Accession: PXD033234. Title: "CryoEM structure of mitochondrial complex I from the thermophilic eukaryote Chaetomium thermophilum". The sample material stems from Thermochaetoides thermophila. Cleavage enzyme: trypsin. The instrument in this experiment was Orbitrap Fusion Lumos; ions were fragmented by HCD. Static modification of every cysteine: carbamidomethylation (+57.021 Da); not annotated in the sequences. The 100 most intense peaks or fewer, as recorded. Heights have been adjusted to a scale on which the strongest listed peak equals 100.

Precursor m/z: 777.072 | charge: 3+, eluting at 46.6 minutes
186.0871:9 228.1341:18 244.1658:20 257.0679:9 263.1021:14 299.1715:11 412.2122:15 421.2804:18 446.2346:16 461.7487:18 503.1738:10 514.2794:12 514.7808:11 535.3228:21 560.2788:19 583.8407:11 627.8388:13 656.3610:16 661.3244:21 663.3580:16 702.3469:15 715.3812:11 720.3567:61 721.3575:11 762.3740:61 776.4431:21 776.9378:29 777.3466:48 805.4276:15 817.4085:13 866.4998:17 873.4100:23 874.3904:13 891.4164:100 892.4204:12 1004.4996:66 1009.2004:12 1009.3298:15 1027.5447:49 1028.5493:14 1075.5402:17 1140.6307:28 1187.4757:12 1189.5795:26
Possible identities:
* FDTDKLPPILNALETTNNGQK: firm
Modifications: none | Chemical formula: C102H165N27O35 | Calculated monoisotopic mass: 2328.1961 Da | Backbone bonds with an ion: 12 of 20 | Order not shown by the fragments: F1-D2, T3-L6, P8-I9, N18-K21
Assigned peaks:
y8 891.4164
y9 1004.4996
b6 720.3567
y7 762.3740
b9 1027.5447
b10 1140.6307
y11 1189.5795
y8-H2O 873.4100
int PPILN 535.3228
y6 661.3244
y5 560.2788
int LN 228.1341
int LPPI 421.2804
y10 1075.5402
b12²⁺ 663.3580
y4 446.2346
y15²⁺ 805.4276
b6-H2O 702.3469
b9 isotope 1028.5493
b2 263.1021
b11²⁺ 627.8388
y8-NH3 874.3904
b7 817.4085
b9²⁺ 514.2794
y8 isotope 892.4204
b6 isotope 721.3575
int LNA 299.1715
b9²⁺ isotope 514.7808
int NA 186.0871